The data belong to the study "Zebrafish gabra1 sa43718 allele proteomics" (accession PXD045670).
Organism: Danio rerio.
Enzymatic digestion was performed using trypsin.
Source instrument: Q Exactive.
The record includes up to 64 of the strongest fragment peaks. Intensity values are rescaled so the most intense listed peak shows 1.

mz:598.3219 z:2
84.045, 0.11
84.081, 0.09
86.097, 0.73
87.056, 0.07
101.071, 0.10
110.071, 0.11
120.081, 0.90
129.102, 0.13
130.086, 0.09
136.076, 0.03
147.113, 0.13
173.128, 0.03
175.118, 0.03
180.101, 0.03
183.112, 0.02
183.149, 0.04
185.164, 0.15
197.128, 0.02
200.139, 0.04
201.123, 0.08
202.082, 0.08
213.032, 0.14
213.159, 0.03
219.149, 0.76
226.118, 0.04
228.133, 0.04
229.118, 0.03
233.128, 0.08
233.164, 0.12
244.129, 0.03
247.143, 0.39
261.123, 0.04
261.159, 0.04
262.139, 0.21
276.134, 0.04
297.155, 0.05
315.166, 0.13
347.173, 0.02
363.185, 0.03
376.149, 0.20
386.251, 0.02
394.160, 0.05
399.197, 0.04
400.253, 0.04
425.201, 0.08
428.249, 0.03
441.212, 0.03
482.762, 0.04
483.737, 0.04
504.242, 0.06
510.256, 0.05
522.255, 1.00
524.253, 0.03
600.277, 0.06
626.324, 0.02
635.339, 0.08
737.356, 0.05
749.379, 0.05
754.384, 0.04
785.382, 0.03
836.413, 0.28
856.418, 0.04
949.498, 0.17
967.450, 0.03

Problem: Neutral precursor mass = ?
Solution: 1194.629 Da, found by subtracting 1.00728 from the m/z and multiplying the difference by 2.

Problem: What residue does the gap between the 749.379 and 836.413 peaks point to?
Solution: That is a gap of 87.034, so it matches serine (S) (residue mass 87.032).

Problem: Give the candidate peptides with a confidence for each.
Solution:
1. VFISNIPYDK (0.99)

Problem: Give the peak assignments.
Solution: {"imm. K-NH3": 84.081, "imm. L/I": 86.097, "imm. N": 87.056, "imm. F": 120.081, "y1-H2O": 129.102, "y1-NH3": 130.086, "imm. Y": 136.076, "y1": 147.113, "int(IS-CO)": 173.128, "int(IS-H2O)": 183.112, "int(NI-CO)": 200.139, "int(IS)": 201.123, "int(SN)": 202.082, "a2": 219.149, "int(NI)": 228.133, "int(PY-CO)": 233.128, "int(FI-CO)": 233.164, "y2-H2O": 244.129, "b2": 247.143, "int(PY)": 261.123, "int(FI)": 261.159, "y2": 262.139, "int(ISN-H2O)": 297.155, "int(ISN)": 315.166, "int(PYD)": 376.149, "y3": 425.201, "int(ISNI)": 428.249, "y4-H2O": 504.242, "y4": 522.255, "y5": 635.339, "y6": 749.379, "y7": 836.413, "y8": 949.498}
Probable co-eluting peptide: LVQAFQFTDK/2 at m/z 598.82, with b2 213.159, y3 363.185, y4 510.256, y6 785.382, y7 856.418